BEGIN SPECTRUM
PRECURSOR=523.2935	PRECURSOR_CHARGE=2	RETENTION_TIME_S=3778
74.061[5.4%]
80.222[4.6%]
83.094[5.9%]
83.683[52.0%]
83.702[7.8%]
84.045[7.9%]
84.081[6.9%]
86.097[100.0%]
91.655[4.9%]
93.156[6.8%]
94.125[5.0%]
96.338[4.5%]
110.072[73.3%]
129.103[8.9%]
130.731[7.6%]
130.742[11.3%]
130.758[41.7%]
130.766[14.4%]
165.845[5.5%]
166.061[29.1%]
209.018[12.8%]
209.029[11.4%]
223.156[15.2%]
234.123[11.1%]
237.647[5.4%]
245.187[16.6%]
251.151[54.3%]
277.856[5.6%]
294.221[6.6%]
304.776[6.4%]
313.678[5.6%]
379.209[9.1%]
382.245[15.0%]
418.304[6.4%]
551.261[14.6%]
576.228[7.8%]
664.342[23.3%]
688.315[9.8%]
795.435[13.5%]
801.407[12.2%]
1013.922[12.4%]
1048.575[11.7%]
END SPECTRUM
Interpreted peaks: y2 = 245.187; y3 = 382.245; y7 = 795.435; b2 = 251.151; b3 = 379.209; b5 = 551.261; b6 = 664.342; b7 = 801.407; a2 = 223.156; Q-NH3 immonium = 84.045; L/I immonium = 86.097; H immonium = 110.072
Peptide candidates:
1. IHQDGIHIL, probability 99%
Modifications: none | Explained intensity: 51% | Bonds covered: 5 of 8 | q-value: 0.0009 | Organism: Homo sapiens | Residues whose order the peaks leave open: I1-H2, D4-G5

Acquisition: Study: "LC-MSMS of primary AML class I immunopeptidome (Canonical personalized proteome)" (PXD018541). The biological source of the sample is Homo sapiens. Recorded for this sample: material: leukemic blasts; clinical group: acute myeloid leukemia; extract: MHC class I peptides. The workflow contained no protease digestion step. The mass spectrometer was Q Exactive HF.